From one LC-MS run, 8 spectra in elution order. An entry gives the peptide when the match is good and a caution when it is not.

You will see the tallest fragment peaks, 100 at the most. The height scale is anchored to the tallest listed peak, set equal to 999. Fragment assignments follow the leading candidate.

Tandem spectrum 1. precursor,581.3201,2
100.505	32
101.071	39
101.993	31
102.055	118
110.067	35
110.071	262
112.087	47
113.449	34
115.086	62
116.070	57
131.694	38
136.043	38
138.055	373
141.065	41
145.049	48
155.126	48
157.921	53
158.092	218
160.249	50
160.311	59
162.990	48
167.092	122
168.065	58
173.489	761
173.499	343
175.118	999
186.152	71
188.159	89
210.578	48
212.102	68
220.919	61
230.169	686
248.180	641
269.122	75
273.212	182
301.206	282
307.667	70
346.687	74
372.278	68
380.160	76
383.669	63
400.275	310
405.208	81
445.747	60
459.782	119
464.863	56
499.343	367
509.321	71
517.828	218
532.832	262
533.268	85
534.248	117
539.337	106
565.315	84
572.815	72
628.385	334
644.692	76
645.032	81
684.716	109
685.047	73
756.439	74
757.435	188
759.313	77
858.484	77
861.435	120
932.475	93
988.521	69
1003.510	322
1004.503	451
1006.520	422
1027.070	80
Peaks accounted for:
| m/z | ion |
|---|---|
| 175.118 | y1 |
| 405.208 | y3 |
| 534.248 | y4 |
| 861.435 | y7 |
| 301.206 | b1 |
| 400.275 | b2 |
| 499.343 | b3 |
| 628.385 | b4 |
| 757.435 | b5 |
| 158.092 | y1-NH3 |
| 273.212 | a1 |
| 372.278 | a2 |
| 102.055 | imm. E |
| 112.087 | imm. R-NH3 |
| 230.169 | intact tag |
Sequence: [TMT6plex]-AVVEQ[Deamidated]TER
How sure: 99%
Mass error: +1.4 ppm | Share of listed intensity explained: 37% | Observed mass: 1160.626 Da

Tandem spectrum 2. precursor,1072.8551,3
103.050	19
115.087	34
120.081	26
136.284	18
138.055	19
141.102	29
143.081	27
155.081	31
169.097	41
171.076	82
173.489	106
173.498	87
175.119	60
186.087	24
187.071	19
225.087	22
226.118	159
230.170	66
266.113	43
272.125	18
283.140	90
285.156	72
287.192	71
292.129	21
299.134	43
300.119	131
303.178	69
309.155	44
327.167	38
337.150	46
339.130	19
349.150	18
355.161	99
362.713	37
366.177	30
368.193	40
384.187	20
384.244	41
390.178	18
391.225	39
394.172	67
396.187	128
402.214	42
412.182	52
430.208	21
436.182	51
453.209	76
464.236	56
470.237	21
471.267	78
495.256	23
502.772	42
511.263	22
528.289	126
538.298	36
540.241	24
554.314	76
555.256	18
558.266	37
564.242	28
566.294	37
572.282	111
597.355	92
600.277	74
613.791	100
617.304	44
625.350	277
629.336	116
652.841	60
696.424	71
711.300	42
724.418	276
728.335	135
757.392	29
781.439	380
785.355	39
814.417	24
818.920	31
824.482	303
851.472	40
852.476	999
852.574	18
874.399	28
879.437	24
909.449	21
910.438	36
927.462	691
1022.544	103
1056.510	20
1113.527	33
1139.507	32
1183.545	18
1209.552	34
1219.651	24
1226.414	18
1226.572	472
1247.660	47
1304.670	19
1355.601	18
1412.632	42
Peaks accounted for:
| m/z | ion |
|---|---|
| 175.119 | y1 |
| 303.178 | y3 |
| 471.267 | y5 |
| 528.289 | y6 |
| 629.336 | y7 |
| 757.392 | y8 |
| 814.417 | y9 |
| 927.462 | y10 |
| 464.236 | y10++ |
| 1056.510 | y11 |
| 1113.527 | y12 |
| 1226.572 | y13 |
| 613.791 | y13++ |
| 1412.632 | y15 |
| 287.192 | b1 |
| 384.244 | b2 |
| 554.314 | b4 |
| 625.350 | b5 |
| 724.418 | b6 |
| 781.439 | b7 |
| 852.476 | b8 |
| 1022.544 | b10 |
| 1247.660 | b12 |
| 1304.670 | b13 |
| 511.263 | y6-NH3 |
| 909.449 | y10-H2O |
| 910.438 | y10-NH3 |
| 1209.552 | y13-NH3 |
| 874.399 | y19-H2O++ |
| 597.355 | a5 |
| 696.424 | a6 |
| 824.482 | a8 |
| 141.102 | PA-CO internal |
| 143.081 | P[Oxidation]G-CO internal |
| 155.081 | GP internal |
| 169.097 | PA internal |
| 171.076 | P[Oxidation]G internal |
| 186.087 | QG internal |
| 187.071 | GE internal |
| 226.118 | PQ internal |
| 283.140 | GPQ internal |
| 285.156 | GAVG internal |
| 299.134 | P[Oxidation]GQ internal |
| 300.119 | GEP[Oxidation] internal |
| 327.167 | TGPA internal |
| 355.161 | PAGE internal |
| 384.187 | QTGP internal |
| 390.178 | GFQG internal |
| 396.187 | P[Oxidation]GPQ internal |
| 430.208 | PQGF internal |
| 453.209 | P[Oxidation]GPQG internal |
| 495.256 | PP[Oxidation]GAVG internal |
| 558.266 | PQGFQ internal |
| 600.277 | P[Oxidation]GPQGF internal |
| 120.081 | imm. F |
| 230.170 | intact tag |
Sequence: [TMT6plex]-GPP[Oxidation]GAVGAP[Oxidation]GPQGFQGPAGEP[Oxidation]GEP[Oxidation]GQTGPAGAR
How sure: 75%
Observed mass: 3215.543 Da

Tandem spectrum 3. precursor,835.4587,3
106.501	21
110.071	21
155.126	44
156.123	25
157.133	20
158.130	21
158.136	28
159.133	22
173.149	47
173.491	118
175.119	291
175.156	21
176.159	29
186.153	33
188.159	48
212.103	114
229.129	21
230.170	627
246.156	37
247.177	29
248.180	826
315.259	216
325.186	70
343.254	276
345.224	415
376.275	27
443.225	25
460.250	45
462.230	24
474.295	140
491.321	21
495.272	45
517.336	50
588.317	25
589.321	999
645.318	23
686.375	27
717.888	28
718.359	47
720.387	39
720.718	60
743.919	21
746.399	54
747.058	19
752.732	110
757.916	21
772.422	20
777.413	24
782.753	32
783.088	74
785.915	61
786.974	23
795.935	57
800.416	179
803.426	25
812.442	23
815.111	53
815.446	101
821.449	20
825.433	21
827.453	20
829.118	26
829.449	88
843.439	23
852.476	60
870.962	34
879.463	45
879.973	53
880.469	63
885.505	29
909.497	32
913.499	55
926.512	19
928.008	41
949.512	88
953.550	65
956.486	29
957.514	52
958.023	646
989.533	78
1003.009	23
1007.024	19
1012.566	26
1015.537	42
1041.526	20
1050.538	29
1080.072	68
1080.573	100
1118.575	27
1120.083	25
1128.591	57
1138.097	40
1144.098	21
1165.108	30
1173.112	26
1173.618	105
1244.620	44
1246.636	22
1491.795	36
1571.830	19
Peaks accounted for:
| m/z | ion |
|---|---|
| 175.119 | y1 |
| 345.224 | y3 |
| 460.250 | y4 |
| 879.973 | y14++ |
| 757.916 | b10++ |
| 879.463 | b12++ |
| 443.225 | y4-NH3 |
| 870.962 | b12-NH3++ |
| 829.118 | precursor-NH3+++ |
| 230.170 | intact tag |
| 829.449 | precursor-NH3+++ M+1 |
| 880.469 | y14++ M+1 |
Sequence: [TMT6plex]-M[Oxidation]VNPGGAK[TMT6plex]RENELTADGLR selected as M+2
How sure: 35%
Other contenders: [TMT6plex]-MVNP[Oxidation]GGAK[TMT6plex]RENELTADGLR selected as M+2 (15%); [TMT6plex]-M[Oxidation]VNPGGAK[TMT6plex]REN[Deamidated]ELTADGLR selected as M+1 (5%)
Observed mass: 2503.354 Da (M+2 peak)

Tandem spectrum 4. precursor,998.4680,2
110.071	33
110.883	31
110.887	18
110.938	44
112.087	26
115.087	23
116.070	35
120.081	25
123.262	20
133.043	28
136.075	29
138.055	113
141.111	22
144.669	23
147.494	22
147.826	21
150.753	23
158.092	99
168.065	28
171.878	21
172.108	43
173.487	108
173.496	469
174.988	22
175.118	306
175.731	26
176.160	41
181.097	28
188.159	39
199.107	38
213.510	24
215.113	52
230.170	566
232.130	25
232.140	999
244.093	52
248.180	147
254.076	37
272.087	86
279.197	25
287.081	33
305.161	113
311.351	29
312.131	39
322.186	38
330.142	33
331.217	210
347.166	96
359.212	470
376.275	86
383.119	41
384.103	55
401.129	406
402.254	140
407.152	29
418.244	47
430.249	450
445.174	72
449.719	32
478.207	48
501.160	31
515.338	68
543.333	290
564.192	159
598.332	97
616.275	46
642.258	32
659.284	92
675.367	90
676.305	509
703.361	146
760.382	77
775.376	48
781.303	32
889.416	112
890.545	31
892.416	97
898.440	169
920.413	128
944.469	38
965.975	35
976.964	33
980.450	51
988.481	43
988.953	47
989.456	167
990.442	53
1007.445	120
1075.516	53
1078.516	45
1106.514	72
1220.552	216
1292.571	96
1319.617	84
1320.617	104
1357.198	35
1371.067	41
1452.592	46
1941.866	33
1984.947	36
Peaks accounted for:
| m/z | ion |
|---|---|
| 175.118 | y1 |
| 232.140 | y2 |
| 347.166 | y3 |
| 478.207 | y4 |
| 676.305 | y6 |
| 775.376 | y7 |
| 889.416 | y8 |
| 988.481 | y9 |
| 1075.516 | y10 |
| 1292.571 | y12 |
| 1452.592 | y13 |
| 359.212 | b1 |
| 430.249 | b2 |
| 543.333 | b3 |
| 703.361 | b4 |
| 760.382 | b5 |
| 920.413 | b6 |
| 1007.445 | b7 |
| 1106.514 | b8 |
| 1220.552 | b9 |
| 1319.617 | b10 |
| 158.092 | y1-NH3 |
| 215.113 | y2-NH3 |
| 330.142 | y3-NH3 |
| 659.284 | y6-NH3 |
| 331.217 | a1 |
| 402.254 | a2 |
| 515.338 | a3 |
| 675.367 | a4 |
| 892.416 | a6 |
| 1078.516 | a8 |
| 988.953 | precursor-H2O++ |
| 989.456 | precursor-NH3++ |
| 181.097 | PT-H2O internal |
| 199.107 | PT internal |
| 445.174 | PTMD internal |
| 112.087 | imm. R-NH3 |
| 133.043 | imm. C(cam) |
| 230.170 | intact tag |
| 1320.617 | b10 M+1 |
Sequence: [TMT6plex]-EALC[Carbamidomethyl]GC[Carbamidomethyl]SVNVPTMDGR selected as M+1
How sure: 99%
Share of listed intensity explained: 64% | Observed mass: 1994.921 Da (M+1 peak)

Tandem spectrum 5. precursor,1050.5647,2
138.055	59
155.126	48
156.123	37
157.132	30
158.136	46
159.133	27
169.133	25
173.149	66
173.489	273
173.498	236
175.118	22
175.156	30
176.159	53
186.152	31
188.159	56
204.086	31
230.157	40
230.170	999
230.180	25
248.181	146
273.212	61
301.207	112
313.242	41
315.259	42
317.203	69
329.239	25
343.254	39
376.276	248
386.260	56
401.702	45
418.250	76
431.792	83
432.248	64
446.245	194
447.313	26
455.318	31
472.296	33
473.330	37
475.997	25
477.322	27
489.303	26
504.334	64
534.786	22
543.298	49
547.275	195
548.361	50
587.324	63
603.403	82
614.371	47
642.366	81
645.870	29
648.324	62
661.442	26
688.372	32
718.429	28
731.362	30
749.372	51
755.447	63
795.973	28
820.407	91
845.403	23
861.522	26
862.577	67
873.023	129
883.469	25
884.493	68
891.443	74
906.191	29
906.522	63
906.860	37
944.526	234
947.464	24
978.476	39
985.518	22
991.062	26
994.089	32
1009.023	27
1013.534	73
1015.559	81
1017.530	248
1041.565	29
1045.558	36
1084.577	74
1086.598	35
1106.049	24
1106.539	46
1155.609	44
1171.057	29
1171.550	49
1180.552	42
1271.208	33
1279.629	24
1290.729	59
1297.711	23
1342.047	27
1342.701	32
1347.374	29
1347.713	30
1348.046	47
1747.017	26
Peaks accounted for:
| m/z | ion |
|---|---|
| 376.276 | y1 |
| 504.334 | y2 |
| 603.403 | y3 |
| 718.429 | y4 |
| 944.526 | y6 |
| 1015.559 | y7 |
| 1086.598 | y8 |
| 317.203 | b1 |
| 446.245 | b2 |
| 543.298 | b3 |
| 642.366 | b4 |
| 755.447 | b5 |
| 884.493 | b6 |
| 1013.534 | b7 |
| 1084.577 | b8 |
| 1155.609 | b9 |
| 418.250 | a2 |
| 614.371 | a4 |
| 230.170 | intact tag |
Sequence: [TMT6plex]-SEPVLEEAAPEDVQK[TMT6plex] selected as M+1
How sure: 99%
Share of listed intensity explained: 38% | Observed mass: 2099.115 Da (M+1 peak)

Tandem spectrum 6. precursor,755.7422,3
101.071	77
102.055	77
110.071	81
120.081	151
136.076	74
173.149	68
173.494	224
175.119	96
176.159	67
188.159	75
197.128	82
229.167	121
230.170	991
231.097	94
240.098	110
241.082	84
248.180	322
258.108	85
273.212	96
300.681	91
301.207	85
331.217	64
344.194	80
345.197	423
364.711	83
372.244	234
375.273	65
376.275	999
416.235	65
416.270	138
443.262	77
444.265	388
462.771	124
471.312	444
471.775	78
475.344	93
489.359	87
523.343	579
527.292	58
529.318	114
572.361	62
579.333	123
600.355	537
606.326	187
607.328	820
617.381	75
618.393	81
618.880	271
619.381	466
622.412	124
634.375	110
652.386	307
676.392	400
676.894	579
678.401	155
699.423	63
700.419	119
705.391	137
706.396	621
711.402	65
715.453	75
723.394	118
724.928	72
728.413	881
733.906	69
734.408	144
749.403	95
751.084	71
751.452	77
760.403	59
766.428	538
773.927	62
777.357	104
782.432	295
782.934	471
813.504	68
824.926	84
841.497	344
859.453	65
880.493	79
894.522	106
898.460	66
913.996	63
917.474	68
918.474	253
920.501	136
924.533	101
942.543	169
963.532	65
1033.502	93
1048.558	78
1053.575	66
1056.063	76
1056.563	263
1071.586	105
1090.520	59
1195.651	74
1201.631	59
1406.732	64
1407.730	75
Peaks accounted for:
| m/z | ion |
|---|---|
| 376.275 | y1 |
| 345.197 | b1 |
| 728.413 | b5 |
| 841.497 | b6 |
| 942.543 | b7 |
| 1071.586 | b8 |
| 924.533 | b7-H2O |
| 1053.575 | b8-H2O |
| 700.419 | a5 |
| 813.504 | a6 |
| 749.403 | precursor-H2O+++ |
| 102.055 | imm. E |
| 230.170 | intact tag |
Sequence: [TMT6plex]-DIVGNLTELESEVQ[Deamidated]MK[TMT6plex] selected as M+1
How sure: 55%
Observed mass: 2264.205 Da (M+1 peak)

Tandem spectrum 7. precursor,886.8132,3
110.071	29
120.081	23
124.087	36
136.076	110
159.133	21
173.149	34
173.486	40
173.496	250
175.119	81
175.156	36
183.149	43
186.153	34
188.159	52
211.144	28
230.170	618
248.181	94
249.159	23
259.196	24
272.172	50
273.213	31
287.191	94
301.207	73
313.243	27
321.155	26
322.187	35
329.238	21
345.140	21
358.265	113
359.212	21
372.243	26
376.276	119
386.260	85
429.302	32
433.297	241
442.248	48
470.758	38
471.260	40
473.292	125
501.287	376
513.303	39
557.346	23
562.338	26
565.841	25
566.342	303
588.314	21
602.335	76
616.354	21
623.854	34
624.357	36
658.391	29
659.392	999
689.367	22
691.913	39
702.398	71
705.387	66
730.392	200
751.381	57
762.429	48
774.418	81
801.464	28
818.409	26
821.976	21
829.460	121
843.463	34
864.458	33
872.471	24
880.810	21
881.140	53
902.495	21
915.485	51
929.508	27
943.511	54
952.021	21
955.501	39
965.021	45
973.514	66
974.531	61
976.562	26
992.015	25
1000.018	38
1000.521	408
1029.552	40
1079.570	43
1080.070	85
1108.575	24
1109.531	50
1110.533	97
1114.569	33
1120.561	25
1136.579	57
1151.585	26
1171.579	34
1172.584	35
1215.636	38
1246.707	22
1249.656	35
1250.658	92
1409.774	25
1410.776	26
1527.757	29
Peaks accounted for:
| m/z | ion |
|---|---|
| 376.276 | y1 |
| 433.297 | y2 |
| 562.338 | y3 |
| 659.392 | y4 |
| 774.418 | y5 |
| 566.342 | y6++ |
| 1246.707 | y7 |
| 623.854 | y7++ |
| 1409.774 | y8 |
| 705.387 | y8++ |
| 843.463 | y10++ |
| 915.485 | y12++ |
| 965.021 | y13++ |
| 1079.570 | y16++ |
| 287.191 | b1 |
| 386.260 | b2 |
| 501.287 | b3 |
| 602.335 | b4 |
| 730.392 | b6 |
| 829.460 | b7 |
| 973.514 | b9 |
| 1136.579 | b10 |
| 1249.656 | b11 |
| 1527.757 | b13 |
| 1000.521 | b15++ |
| 955.501 | b9-H2O |
| 992.015 | b15-NH3++ |
| 259.196 | a1 |
| 358.265 | a2 |
| 473.292 | a3 |
| 702.398 | a6 |
| 801.464 | a7 |
| 1108.575 | a10 |
| 880.810 | precursor-H2O+++ |
| 881.140 | precursor-NH3+++ |
| 345.140 | N[Deamidated]TGA internal |
| 588.314 | DK[TMT6plex]D internal |
| 751.381 | YDK[TMT6plex]D internal |
| 136.076 | imm. Y |
| 230.170 | intact tag |
| 624.357 | y7++ M+1 |
| 1080.070 | y16++ M+1 |
| 1410.776 | y8 M+1 |
Sequence: [TMT6plex]-GVN[Deamidated]TGAVGSYIYDK[TMT6plex]DPEGK[TMT6plex]
How sure: 99%
Mass error: +0.8 ppm | Share of listed intensity explained: 68% | Observed mass: 2657.418 Da

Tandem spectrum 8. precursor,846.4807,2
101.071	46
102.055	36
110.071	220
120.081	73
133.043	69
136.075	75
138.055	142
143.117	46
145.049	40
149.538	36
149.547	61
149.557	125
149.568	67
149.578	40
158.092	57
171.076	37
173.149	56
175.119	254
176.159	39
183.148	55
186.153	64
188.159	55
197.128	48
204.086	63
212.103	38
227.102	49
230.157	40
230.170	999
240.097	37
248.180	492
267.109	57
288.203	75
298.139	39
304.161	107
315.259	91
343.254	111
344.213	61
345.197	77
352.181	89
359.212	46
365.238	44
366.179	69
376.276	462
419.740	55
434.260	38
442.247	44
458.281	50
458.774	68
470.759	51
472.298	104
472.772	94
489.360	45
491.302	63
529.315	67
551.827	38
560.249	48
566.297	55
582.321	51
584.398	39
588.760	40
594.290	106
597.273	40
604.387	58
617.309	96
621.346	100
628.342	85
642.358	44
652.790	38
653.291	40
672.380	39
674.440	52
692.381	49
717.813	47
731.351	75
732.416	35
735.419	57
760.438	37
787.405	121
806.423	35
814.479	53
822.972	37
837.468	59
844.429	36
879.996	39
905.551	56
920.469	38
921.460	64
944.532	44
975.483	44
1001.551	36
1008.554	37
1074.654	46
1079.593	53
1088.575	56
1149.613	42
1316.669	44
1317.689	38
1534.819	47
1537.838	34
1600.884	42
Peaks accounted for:
| m/z | ion |
|---|---|
| 376.276 | y1 |
| 491.302 | y2 |
| 604.387 | y3 |
| 905.551 | y6 |
| 1149.613 | y8 |
| 343.254 | b1 |
| 472.298 | b2 |
| 672.380 | b4 |
| 787.405 | b5 |
| 975.483 | b7 |
| 1088.575 | b8 |
| 1316.669 | b10 |
| 315.259 | a1 |
| 837.468 | precursor-H2O++ |
| 102.055 | imm. E |
| 230.170 | intact tag |
Sequence: [TMT6plex]-IEAEDTSLLDK[TMT6plex]
How sure: 99%
Mass error: +4.4 ppm | Share of listed intensity explained: 30% | Observed mass: 1690.947 Da

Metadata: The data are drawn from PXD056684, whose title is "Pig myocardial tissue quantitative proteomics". This sample is of Sus scrofa domesticus origin. Myocardial proteins were digested with trypsin on 30K filters and labelled with TMT10plex. Peptides were separated on a 50 cm C18 nano-column with a 300 min gradient and analysed on an Orbitrap Fusion by DDA with HCD fragmentation. The sample: strain: Large White; material: myocardial tissue. Protease: trypsin. The instrument was Orbitrap Fusion, and the fragmentation method was HCD.